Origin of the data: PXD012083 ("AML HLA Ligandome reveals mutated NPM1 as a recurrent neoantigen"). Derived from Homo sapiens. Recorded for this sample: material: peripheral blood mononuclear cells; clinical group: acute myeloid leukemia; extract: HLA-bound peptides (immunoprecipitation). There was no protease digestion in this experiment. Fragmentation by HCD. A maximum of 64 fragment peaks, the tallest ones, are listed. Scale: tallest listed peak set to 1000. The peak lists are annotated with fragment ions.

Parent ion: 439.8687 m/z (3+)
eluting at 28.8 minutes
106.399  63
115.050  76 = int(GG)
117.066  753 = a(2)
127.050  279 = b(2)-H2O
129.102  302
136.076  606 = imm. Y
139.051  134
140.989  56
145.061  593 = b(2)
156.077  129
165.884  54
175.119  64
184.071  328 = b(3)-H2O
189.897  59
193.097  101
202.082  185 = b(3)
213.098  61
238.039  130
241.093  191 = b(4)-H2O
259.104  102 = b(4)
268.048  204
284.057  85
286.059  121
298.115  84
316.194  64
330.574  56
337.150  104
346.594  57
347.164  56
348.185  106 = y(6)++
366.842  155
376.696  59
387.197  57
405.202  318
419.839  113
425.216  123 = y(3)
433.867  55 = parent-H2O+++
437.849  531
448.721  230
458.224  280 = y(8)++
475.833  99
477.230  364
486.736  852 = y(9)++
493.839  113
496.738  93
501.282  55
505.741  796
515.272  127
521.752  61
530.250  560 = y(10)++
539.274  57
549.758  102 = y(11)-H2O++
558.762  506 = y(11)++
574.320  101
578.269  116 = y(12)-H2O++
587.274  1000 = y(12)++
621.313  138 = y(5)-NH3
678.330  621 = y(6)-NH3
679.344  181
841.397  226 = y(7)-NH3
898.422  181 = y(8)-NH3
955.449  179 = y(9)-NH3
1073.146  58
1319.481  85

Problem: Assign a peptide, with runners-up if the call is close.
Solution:
1) GSGGSGGYGGRSRY: 99%

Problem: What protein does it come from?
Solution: Heterogeneous nuclear ribonucleoproteins A2/B1 (HNRNPA2B1, P22626), residues 340 to 353.